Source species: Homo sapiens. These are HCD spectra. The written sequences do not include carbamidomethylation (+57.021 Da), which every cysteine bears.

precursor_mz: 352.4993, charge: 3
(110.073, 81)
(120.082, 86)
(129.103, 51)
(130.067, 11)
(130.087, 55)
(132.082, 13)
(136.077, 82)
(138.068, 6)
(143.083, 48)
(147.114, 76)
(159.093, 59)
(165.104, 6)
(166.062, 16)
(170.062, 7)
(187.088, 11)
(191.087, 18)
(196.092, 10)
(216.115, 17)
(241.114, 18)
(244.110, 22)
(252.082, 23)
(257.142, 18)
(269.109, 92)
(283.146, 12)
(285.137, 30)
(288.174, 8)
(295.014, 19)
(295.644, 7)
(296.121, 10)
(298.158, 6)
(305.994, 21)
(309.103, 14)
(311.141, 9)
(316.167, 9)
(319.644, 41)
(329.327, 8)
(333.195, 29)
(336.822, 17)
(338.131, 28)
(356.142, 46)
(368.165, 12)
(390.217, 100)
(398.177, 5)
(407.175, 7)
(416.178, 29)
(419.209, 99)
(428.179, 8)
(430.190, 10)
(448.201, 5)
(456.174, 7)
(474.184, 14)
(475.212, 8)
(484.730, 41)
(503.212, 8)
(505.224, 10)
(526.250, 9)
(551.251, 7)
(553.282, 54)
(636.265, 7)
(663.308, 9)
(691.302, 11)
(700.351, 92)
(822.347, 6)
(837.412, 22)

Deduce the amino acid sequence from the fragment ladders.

The precursor appears at m/z 352.4993 with charge 3+; its neutral mass is 1054.476 Da.

For the y series, read from the C-terminus and start from water plus a proton (19.018):
y1 147.114: +128.096 = K
y2 333.195: +186.081 = W
y3 390.217: +57.022 = G
y4 553.282: +163.065 = Y
y5 700.351: +147.069 = F
y6 837.412: +137.061 = H
Spacing between the final y ion and MH+: 218.07 = maybe A + M(+15.99), or M + S; order not shown

The b ladder begins at 1.007 (a proton) and is read from the N-terminus:
b? 356.142: +355.135 = residues left unassigned
b? 503.212: +147.070 = F

Reading, N- to C-terminus: [218.07]HFYGWK (unresolved stretches are given as masses).

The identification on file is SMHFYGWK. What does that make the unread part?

218.07 = SM (calculated 218.073)
Peptide mass: 1054.469 Da (calculated).

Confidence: 99%
Annotation: [(147.114, "y1"), (333.195, "y2"), (390.217, "y3"), (553.282, "y4"), (700.351, "y5"), (837.412, "y6"), (419.209, "y6++"), (484.730, "y7++"), (356.142, "b3"), (503.212, "b4"), (129.103, "y1-H2O"), (130.087, "y1-NH3"), (316.167, "y2-NH3"), (338.131, "b3-H2O"), (191.087, "a2"), (475.212, "a4"), (216.115, "internal GW-CO"), (241.114, "internal MH-CO"), (244.110, "internal GW"), (257.142, "internal HF-CO"), (269.109, "internal MH"), (283.146, "internal FY-CO"), (285.137, "internal HF"), (311.141, "internal FY"), (368.165, "internal FYG"), (407.175, "internal YGW"), (416.178, "internal MHF"), (448.201, "internal HFY"), (505.224, "internal HFYG"), (110.073, "imm H"), (120.082, "imm F"), (136.077, "imm Y"), (159.093, "imm W")]